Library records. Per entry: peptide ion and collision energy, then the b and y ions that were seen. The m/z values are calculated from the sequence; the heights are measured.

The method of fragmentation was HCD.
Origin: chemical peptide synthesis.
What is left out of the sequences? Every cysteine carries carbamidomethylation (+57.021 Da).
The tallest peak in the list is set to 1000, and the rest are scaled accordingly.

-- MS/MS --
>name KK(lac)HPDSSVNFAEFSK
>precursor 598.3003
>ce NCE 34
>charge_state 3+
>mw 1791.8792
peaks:
147.113|423 y(1)
234.145|373 y(2)
329.218|220 b(2)
339.682|415 b(5)^2+
364.684|44 y(6)^2+
381.213|533 y(3)
383.198|161 b(6)^2+
426.714|286 b(7)^2+
466.277|362 b(3)
476.248|107 b(8)^2+
510.256|285 y(4)
533.270|195 b(9)^2+
558.272|61 y(10)^2+
581.293|936 y(5)
606.804|91 b(10)^2+
664.312|98 y(12)^2+
678.357|57 b(5)
728.361|500 y(6)
842.404|1000 y(7)
852.421|380 b(7)
941.473|158 y(8)
1065.532|197 b(9)
1115.537|160 y(10)
1230.564|84 y(11)

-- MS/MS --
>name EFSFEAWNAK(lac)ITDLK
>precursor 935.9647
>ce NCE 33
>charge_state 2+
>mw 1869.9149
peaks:
147.113|781 y(1)
260.197|759 y(2)
277.118|1000 b(2)
364.150|750 b(3)
375.224|329 y(3)
476.271|877 y(4)
511.219|160 b(4)
589.356|566 y(5)
789.472|260 y(6)
860.509|360 y(7)
974.552|736 y(8)
1160.631|931 y(9)
1231.668|557 y(10)
1360.711|292 y(11)

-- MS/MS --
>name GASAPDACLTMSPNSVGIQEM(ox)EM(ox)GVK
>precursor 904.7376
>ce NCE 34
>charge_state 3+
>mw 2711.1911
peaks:
147.113|394 y(1)
384.188|809 b(5)
570.252|1000 b(7)
1252.591|754 y(11)
1339.623|804 y(12)

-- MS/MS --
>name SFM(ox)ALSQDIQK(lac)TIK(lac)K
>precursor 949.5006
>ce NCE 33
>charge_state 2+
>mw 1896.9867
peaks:
147.113|135 y(1)
235.108|114 b(2)
347.229|510 y(2)
382.143|550 b(3)
453.180|561 b(4)
460.313|208 y(3)
561.361|344 y(4)
566.264|137 b(5)
653.296|35 b(6)
761.477|297 y(5)
781.355|20 b(7)
889.535|500 y(6)
896.382|23 b(8)
1002.619|208 y(7)
1009.466|26 b(9)
1117.646|343 y(8)
1245.705|232 y(9)
1332.737|1000 y(10)
1445.821|256 y(11)
1516.858|192 y(12)

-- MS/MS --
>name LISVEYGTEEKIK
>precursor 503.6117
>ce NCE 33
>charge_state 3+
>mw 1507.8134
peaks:
147.113|496 y(1)
227.175|12 b(2)
314.207|465 b(3)
402.727|79 y(7)^2+
413.276|359 b(4)
484.258|188 y(8)^2+
542.318|224 b(5)
548.780|146 y(9)^2+
705.382|644 b(6)
762.403|21 b(7)
804.446|540 y(7)
863.451|18 b(8)
967.509|1000 y(8)
1096.552|924 y(9)

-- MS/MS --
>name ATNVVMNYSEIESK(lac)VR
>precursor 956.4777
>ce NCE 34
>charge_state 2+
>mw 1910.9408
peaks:
173.092|45 b(2)
175.119|482 y(1)
274.187|52 y(2)
287.135|414 b(3)
386.203|462 b(4)
474.303|42 y(3)
485.272|107 b(5)
561.336|218 y(4)
690.378|144 y(5)
803.462|223 y(6)
932.505|173 y(7)
1019.537|551 y(8)
1182.600|456 y(9)
1296.643|572 y(10)
1427.683|1000 y(11)
1526.752|577 y(12)
1625.820|43 y(13)

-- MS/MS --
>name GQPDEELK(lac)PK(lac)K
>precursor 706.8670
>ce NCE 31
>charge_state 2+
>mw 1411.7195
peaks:
147.113|650 y(1)
186.087|589 b(2)
283.140|25 b(3)
347.229|145 y(2)
398.167|34 b(4)
444.282|1000 y(3)
485.230|4 b(8)^2+
614.327|828 y(9)^2+
644.398|257 y(4)
678.356|68 y(10)^2+
757.482|141 y(5)
769.336|24 b(7)
886.524|54 y(6)
969.452|29 b(8)
1015.567|114 y(7)
1130.594|125 y(8)
1227.647|404 y(9)

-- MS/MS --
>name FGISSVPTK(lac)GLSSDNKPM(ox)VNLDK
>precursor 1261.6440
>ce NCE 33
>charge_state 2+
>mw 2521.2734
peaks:
147.113|141 y(1)
262.140|174 y(2)
318.181|163 b(3)
405.213|298 b(4)
489.267|381 y(4)
492.245|171 b(5)
588.335|182 y(5)
832.423|1000 y(7)
966.491|437 y(17)^2+
1074.561|335 y(9)
1363.652|272 y(12)
1533.758|303 y(14)
1931.974|404 y(17)

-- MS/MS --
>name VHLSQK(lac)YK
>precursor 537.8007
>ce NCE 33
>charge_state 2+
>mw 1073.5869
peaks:
147.113|97 y(1)
237.135|910 b(2)
310.176|111 y(2)
350.219|220 b(3)
383.216|20 b(6)^2+
437.251|12 b(4)
488.267|809 y(7)^2+
510.292|129 y(3)
565.309|31 b(5)
638.351|68 y(4)
725.383|619 y(5)
765.425|67 b(6)
838.467|1000 y(6)
928.489|22 b(7)
975.526|51 y(7)

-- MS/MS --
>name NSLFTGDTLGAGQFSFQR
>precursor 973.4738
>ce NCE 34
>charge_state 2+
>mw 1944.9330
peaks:
175.119|248 y(1)
202.082|329 b(2)
303.178|72 y(2)
315.166|596 b(3)
450.246|82 y(3)
462.235|52 b(4)
537.278|173 y(4)
563.282|21 b(5)
684.346|125 y(5)
692.336|17 y(13)^2+
812.405|79 y(6)
869.426|375 y(7)
940.464|218 y(8)
997.485|1000 y(9)
1110.569|307 y(10)
1211.617|497 y(11)
1326.644|172 y(12)
1383.665|494 y(13)
1484.713|567 y(14)
1631.781|251 y(15)
1744.865|18 y(16)

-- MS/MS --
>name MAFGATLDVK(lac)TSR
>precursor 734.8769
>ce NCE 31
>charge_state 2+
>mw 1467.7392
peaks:
175.119|1000 y(1)
203.085|790 b(2)
262.151|226 y(2)
350.153|161 b(3)
363.199|313 y(3)
407.175|288 b(4)
445.751|172 y(7)^2+
478.212|64 b(5)
496.275|102 y(8)^2+
531.793|29 y(9)^2+
563.315|289 y(4)
604.305|96 b(11)^2+
647.821|37 b(12)^2+
662.383|409 y(5)
669.357|344 y(12)^2+
692.344|315 b(7)
777.410|629 y(6)
890.494|582 y(7)
991.542|756 y(8)
1062.579|155 y(9)
1119.600|602 y(10)
1266.669|138 y(11)
1337.706|87 y(12)